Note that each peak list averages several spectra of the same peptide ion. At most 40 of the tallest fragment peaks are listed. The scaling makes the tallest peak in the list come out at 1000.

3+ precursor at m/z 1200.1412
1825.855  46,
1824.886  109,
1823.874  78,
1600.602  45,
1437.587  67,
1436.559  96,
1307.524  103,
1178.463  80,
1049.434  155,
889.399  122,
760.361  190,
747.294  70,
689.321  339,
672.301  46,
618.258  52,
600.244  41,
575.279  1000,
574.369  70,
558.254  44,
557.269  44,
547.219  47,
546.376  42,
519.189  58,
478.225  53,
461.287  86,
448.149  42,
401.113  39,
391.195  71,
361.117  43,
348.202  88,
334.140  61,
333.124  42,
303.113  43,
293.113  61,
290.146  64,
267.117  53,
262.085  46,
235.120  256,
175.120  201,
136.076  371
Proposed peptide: VDTC(+57.02)AAEFATDTAYMYSTYEEEC(+57.02)EAN(+0.98)PSTDR
How sure: 0.90
Molecular formula: C149H216N36O62S3 | Monoisotopic mass: 3597.4018 Da | Share of listed intensity explained: 53% | Protein match: Carbamoyl phosphate synthase large chain (carB, P00968) | Location: 529-559 | Protein's organism: Escherichia coli | Order not shown by the fragments: V1-A5, F8-T18, Y19-N26
Fragment ions: 136.076 -> immonium Y | 175.120 -> y1 | 262.085 -> int(TC(+57.02)) | 290.146 -> y2 | 293.113 -> int(YE) | 303.113 -> int(C(+57.02)AA) | 333.124 -> int(TC(+57.02)A) | 361.117 -> int(C(+57.02)EA) | 391.195 -> y3 | 448.149 -> int(DTC(+57.02)A) | 478.225 -> y4 | 547.219 -> b5 | 557.269 -> y5-H2O | 558.254 -> y5-NH3 | 575.279 -> y5 | 600.244 -> b6-H2O | 618.258 -> b6 | 672.301 -> y6-H2O | 747.294 -> b7 | 1600.602 -> y13

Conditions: The sample comes from Escherichia coli. Ions fragmented via HCD.